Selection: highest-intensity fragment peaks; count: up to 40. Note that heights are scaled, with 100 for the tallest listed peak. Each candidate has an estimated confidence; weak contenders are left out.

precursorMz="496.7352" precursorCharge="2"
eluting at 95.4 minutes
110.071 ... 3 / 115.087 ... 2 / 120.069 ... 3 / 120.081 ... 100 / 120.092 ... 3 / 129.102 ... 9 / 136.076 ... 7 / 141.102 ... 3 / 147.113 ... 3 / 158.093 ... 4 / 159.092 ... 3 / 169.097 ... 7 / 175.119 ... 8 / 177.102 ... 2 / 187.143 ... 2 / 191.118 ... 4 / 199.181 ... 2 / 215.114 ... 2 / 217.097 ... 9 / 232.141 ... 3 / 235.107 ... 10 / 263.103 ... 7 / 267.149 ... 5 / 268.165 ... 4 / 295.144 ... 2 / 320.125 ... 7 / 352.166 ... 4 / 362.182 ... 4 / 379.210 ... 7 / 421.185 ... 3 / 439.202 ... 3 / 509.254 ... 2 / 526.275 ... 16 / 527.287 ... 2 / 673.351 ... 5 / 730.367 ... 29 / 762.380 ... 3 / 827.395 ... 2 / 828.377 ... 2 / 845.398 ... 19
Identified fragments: 120.081 = imm(F); 730.367 = y6; 845.398 = y7; 526.275 = y4; 235.107 = a2; 175.119 = y1; 320.125 = b3; 379.210 = y3; 263.103 = b2; 267.149 = FF-CO internal; 673.351 = y5; 158.093 = y1-NH3; 362.182 = y3-NH3; 352.166 = GFF internal; 232.141 = y2; 828.377 = y7-NH3; 215.114 = y2-NH3; 509.254 = y4-NH3; 295.144 = FF internal
Suggested sequence: FDGFFFGR
ID confidence: 0.99
Modifications: none
Molecular formula: C50H61N11O11
Monoisotopic mass: 991.4552 Da
Mass error: +0.6 ppm
Backbone bonds with an ion: 7 of 7
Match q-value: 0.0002
From protein: Lysosomal alpha-mannosidase (MAN2B1, O00754)
Termini: one end was not made by the enzyme
Order taken from the database: none

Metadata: Material from Homo sapiens was analysed. Experimental condition: material: urine; method: Orbitrap Exploris 480, FAIMS 3 compensation voltages, 180 min gradient. Digestion: trypsin. The peptide ions were fragmented by HCD.